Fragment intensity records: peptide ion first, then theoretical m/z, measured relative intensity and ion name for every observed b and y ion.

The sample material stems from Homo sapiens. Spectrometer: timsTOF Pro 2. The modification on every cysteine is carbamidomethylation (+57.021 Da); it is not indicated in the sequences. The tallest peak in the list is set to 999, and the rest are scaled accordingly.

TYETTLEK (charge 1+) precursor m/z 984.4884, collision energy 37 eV
389.239 999 y_3
490.287 431 y_4
591.335 582 y_5
596.256 395 b_5
709.340 604 b_6
838.383 288 b_7

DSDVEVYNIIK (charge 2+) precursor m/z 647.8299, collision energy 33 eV
318.093 641 b_3
417.162 999 b_4
487.324 599 y_4
650.387 583 y_5
749.456 433 y_6
878.498 691 y_7
977.567 491 y_8
1092.594 649 y_9

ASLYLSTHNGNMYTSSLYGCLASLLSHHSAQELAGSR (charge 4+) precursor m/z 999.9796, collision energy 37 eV
579.781 999 b_11^2
645.301 946 b_12^2
726.832 606 b_13^2
753.395 393 y_14^2
832.429 849 y_16^2
864.388 461 b_16^2
888.971 490 y_17^2
918.464 378 y_9
968.987 621 y_18^2
997.497 495 y_19^2
1030.973 630 b_19^2
1055.523 757 y_10
1079.029 771 y_20^2
1135.571 732 y_21^2
1158.554 640 b_11
1222.603 625 y_23^2
1273.127 378 y_24^2
1289.594 194 b_12
1553.705 437 b_14

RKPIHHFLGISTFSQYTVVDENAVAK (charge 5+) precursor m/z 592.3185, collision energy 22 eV
388.255 317 y_4
423.222 448 y_8^2
502.298 721 y_5
543.820 999 b_9^2
600.362 911 b_10^2
631.341 692 y_6
643.878 609 b_11^2
712.357 531 y_13^2
746.368 779 y_7
767.936 570 b_13^2
785.891 497 y_14^2
845.436 205 y_8
875.481 673 b_15^2
944.505 736 y_9
1045.552 614 y_10

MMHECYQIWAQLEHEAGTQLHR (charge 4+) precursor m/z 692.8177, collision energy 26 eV
312.178 302 y_2
400.147 251 b_3
425.262 170 y_3
490.675 503 b_7^2
529.190 196 b_4
553.320 229 y_4
645.831 381 y_11^2
654.368 216 y_5
675.775 236 b_10^2
689.220 304 b_5
709.860 384 y_12^2
711.390 132 y_6
745.379 999 y_13^2
782.427 218 y_7
838.419 518 y_14^2
852.284 139 b_6
894.961 509 y_15^2
958.990 201 y_16^2
980.342 236 b_7
1029.437 293 b_16^2
1093.426 203 b_8

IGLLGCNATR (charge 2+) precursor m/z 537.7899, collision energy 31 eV
284.197 449 b_3
347.204 225 y_3
397.281 498 b_4
461.247 369 y_4
614.333 357 b_6
621.277 169 y_5
678.299 682 y_6
791.383 999 y_7
904.467 393 y_8
961.488 521 y_9

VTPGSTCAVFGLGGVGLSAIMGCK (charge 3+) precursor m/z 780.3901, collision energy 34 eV
364.165 829 y_3
495.205 185 y_4
518.270 467 y_10^2
575.291 640 y_12^2
608.289 429 y_5
631.833 549 y_13^2
679.327 376 y_6
703.308 347 b_7
733.878 129 y_15^2
766.359 999 y_7
774.345 238 b_8
873.413 329 b_9
879.443 500 y_8
936.464 467 y_9
1020.482 599 b_10
1035.533 215 y_10
1070.023 555 y_22^2
1077.503 282 b_11
1092.554 279 y_11
1149.575 376 y_12
1190.587 241 b_12
1247.609 264 b_13
1262.660 165 y_13
1304.630 229 b_14
1319.681 167 y_14